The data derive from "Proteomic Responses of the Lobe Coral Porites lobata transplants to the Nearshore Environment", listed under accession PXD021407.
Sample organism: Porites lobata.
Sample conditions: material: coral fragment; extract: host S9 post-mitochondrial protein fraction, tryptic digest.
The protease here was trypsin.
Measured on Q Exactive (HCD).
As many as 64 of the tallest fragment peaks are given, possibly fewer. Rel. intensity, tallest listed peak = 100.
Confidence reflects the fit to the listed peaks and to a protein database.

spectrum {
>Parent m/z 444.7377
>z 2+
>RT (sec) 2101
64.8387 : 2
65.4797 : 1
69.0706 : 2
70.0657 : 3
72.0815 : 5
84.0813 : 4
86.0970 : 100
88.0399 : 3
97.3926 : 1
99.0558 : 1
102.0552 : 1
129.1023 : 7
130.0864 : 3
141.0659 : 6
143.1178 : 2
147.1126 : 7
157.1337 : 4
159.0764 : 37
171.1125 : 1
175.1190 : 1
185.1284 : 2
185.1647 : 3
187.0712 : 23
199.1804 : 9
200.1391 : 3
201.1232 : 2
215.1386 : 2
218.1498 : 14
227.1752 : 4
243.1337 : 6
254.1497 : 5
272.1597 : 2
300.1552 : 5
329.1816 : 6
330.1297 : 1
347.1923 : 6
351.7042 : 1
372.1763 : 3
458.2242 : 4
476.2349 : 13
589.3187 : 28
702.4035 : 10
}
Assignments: 86.0970 = imm(L/I), 159.0764 = a2, 589.3187 = y5, 187.0712 = b2, 218.1498 = y2, 476.2349 = y4, 702.4035 = y6, 199.1804 = int(IL-CO), 147.1126 = y1, 129.1023 = y1-H2O, 329.1816 = y3-H2O, 243.1337 = int(LE), 347.1923 = y3, 300.1552 = b3, 84.0813 = imm(K-NH3), 227.1752 = int(IL), 458.2242 = y4-H2O, 157.1337 = int(AI-CO), 372.1763 = int(LEE), 88.0399 = a1, 130.0864 = y1-NH3, 200.1391 = y2-H2O, 272.1597 = a3, 215.1386 = int(LE-CO), 201.1232 = y2-NH3, 185.1284 = int(AI), 330.1297 = int(EEA), 102.0552 = imm(E), 351.7042 = y6²⁺
ID: DAILEEAK
Confidence: 0.99
Formula: C38H65N9O15
Calculated monoisotopic mass: 887.4600 Da
Precursor error: +0.9 ppm
Explained intensity: 90%
Bonds covered: 6 of 7
Observed mass: 887.461 Da
Order not fixed by the main ion series: D1-A2